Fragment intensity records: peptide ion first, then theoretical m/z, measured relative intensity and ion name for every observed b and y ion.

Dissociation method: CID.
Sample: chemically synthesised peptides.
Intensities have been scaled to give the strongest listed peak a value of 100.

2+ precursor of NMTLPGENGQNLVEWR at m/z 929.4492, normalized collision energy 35
1398.6760|100 "y12"
699.8417|56 "y12 2+"
756.3837|16 "y13 2+"
490.2408|10 "y3"
1115.5592|7 "y9"
1368.6576|7 "b13"
806.9075|6 "y14 2+"
1001.5163|6 "y8"
589.3093|6 "y4"
1511.7601|5 "y13"
361.1983|5 "y2"
816.4363|4 "y6"
1301.6233|4 "y11"
1497.7002|4 "b14"
1269.5892|3 "b12"
1683.7795|3 "b15"
347.1384|3 "b3"
460.2224|2 "b4"
702.3933|2 "y5"
1042.4623|2 "b10"
743.3392|2 "b7"
857.3822|2 "b8"
872.4278|2 "y15 2+"
1244.6018|2 "y10"
1156.5051|1 "b11"
1612.8077|1 "y14"
557.2752|1 "b5"
944.4948|1 "y7"
558.2833|1 "y9 2+"
614.2966|1 "b6"
651.3153|1 "y11 2+"
501.2618|1 "y8 2+"
1743.8483|1 "y15"

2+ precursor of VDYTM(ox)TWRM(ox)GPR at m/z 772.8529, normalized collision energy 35
665.8052|100 "y10 2+"
727.2967|7 "b6"
626.2490|3 "b5"
329.1932|3 "y3"
476.2286|2 "y4"
584.2735|2 "y9 2+"
723.3187|2 "y11 2+"
1069.4772|2 "b8"
479.2137|2 "b4"
1216.5126|1 "b9"
685.7970|1 "b11 2+"
1273.5341|1 "b10"
632.3297|1 "y5"
272.1717|1 "y2"
913.3760|1 "b7"
1370.5868|1 "b11"
535.2422|1 "b8 2+"
378.1660|1 "b3"
818.4090|1 "y6"
460.2320|1 "y7 2+"
919.4567|1 "y7"
1330.6031|1 "y10"
637.2706|1 "b10 2+"
1066.4921|1 "y8"

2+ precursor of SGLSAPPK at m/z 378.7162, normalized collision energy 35
499.2875|100 "y5"
341.2183|43 "y3"
306.6894|37 "y6 2+"
258.1448|31 "b3"
412.2554|24 "y4"
612.3715|24 "y6"
416.2140|16 "b5"
345.1768|14 "b4"
145.0608|8 "b2"
244.1656|7 "y2"
669.3930|4 "y7"
610.3195|3 "b7"
513.2667|2 "b6"
147.1128|2 "y1"
335.2001|1 "y7 2+"
250.1474|1 "y5 2+"